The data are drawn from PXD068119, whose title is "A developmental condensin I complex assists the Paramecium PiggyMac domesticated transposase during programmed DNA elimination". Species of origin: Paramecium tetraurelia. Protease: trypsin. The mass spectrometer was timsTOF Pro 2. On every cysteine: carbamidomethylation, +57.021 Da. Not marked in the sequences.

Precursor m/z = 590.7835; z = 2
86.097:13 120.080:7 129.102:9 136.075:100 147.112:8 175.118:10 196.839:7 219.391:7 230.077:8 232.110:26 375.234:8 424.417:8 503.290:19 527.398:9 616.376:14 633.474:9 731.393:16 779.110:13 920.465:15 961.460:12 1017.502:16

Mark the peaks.
imm L/I: 86.097
imm Y: 136.075
y_1+: 175.118
internal ND: 230.077
y_3+: 375.234
y_4+: 503.290
y_5+: 616.376
y_6+: 731.393
y_9+: 1017.502

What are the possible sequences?
- YGNDDIQSIR, probability 99%

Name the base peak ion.
m/z 136.075 is due to imm Y, that is, the immonium ion of tyrosine.

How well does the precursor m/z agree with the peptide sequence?
Calc. m/z 590.7833, error +0.4 ppm.